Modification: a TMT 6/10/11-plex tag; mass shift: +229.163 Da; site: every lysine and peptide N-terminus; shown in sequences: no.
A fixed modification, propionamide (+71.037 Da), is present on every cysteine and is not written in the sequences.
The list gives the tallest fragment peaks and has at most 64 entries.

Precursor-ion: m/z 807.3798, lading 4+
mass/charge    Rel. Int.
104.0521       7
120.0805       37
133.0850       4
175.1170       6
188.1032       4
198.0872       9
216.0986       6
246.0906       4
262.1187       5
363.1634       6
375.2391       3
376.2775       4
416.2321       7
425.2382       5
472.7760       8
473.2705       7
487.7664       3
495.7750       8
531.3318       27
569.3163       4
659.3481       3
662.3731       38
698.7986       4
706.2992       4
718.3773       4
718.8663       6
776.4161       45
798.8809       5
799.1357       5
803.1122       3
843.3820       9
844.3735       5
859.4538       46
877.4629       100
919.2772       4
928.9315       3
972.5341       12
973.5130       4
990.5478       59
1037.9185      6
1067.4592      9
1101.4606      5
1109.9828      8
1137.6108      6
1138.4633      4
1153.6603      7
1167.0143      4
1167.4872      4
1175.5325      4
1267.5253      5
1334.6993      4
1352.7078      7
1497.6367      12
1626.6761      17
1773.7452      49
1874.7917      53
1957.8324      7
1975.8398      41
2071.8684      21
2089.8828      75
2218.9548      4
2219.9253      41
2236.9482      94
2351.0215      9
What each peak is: imm. M at 104.0521, imm. F at 120.0805, y1 at 175.1170, int. NT-CO at 188.1032, int. NT-H2O at 198.0872, int. NT at 216.0986, int. MN at 246.0906, int. FN at 262.1187, int. FNT at 363.1634, b3 at 531.3318, b4 at 662.3731, y11^2 at 698.7986, b5 at 776.4161, y6 at 843.3820, b6-H2O at 859.4538, b6 at 877.4629, b7-H2O at 972.5341, b7-NH3 at 973.5130, b7 at 990.5478, y8 at 1067.4592, y18-H2O^2 at 1109.9828, b8 at 1137.6108, y19-NH3^2 at 1167.0143, b10-H2O at 1334.6993, b10 at 1352.7078, y12 at 1497.6367, y13 at 1626.6761, y14 at 1773.7452, y15 at 1874.7917, y16-H2O at 1957.8324, y16 at 1975.8398, y17-H2O at 2071.8684, y17 at 2089.8828, y18-H2O at 2218.9548, y18-NH3 at 2219.9253, y18 at 2236.9482
Peptide call: STLMNTLFNTTFETEEASHHEECVR
Match probability: 0.99
PTMs: only the fixed ones | Monoisotopic mass: 3225.4910 Da | Explained intensity: 86% | Backbone bonds with an ion: 15 of 24 | Source protein: Septin-8 (Septin8, Q8CHH9) | Location: 58-82 | Precursor neutral mass: 3225.490 Da

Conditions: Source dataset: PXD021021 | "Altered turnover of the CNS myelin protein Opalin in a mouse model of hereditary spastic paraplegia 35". The sample was obtained from Mus musculus. Experimental condition: material: brain myelin; mixed conditions: wild type and FA2H knockout at 6, 13 and 17 months. Proteins were digested with trypsin. Spectra from LTQ Orbitrap Velos. Charge deconvolution was applied to those fragments whose charge was readable.